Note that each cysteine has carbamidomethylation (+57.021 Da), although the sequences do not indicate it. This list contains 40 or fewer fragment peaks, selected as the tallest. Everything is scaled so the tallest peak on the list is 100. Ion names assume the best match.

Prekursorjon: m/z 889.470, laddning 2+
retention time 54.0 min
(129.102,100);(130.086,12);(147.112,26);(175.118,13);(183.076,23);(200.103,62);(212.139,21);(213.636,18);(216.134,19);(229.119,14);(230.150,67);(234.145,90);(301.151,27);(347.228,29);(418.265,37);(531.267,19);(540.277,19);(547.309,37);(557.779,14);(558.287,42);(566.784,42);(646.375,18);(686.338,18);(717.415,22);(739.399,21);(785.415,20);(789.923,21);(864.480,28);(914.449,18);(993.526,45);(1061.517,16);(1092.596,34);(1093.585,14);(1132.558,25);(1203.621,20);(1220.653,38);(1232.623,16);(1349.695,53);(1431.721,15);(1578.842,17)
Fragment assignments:
129.102  y1-H2O
130.086  y1-NH3
147.112  y1
183.076  b2-NH3
200.103  b2
212.139  TK-H2O internal
216.134  y2-H2O
229.119  VE internal
230.150  TK internal
234.145  y2
301.151  b3
347.228  y3
418.265  y4
531.267  b9++
540.277  b5-H2O
547.309  y5
557.779  b10-H2O++
558.287  b5
566.784  b10++
646.375  y6
686.338  b6
717.415  y7
739.399  y13++
785.415  b7
789.923  y14++
864.480  y8
914.449  b8
993.526  y9
1061.517  b9
1092.596  y10
1132.558  b10
1203.621  y11-NH3
1220.653  y11
1349.695  y12
1431.721  b13
1578.842  y14
Assignment: AQTKEQVEFAVEAISK
Conf.: high
Not ruled out: none in contention
PTMs: none; Calculated mass: 1776.9258 Da; Backbone bonds with an ion: 14 of 15; Taxon: Dreissena polymorpha; Measured neutral mass: 1776.925 Da

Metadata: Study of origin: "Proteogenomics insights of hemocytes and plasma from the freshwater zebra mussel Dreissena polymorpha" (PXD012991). The sample was prepared from Dreissena polymorpha. The proteins underwent trypsin digestion. Run on Q Exactive.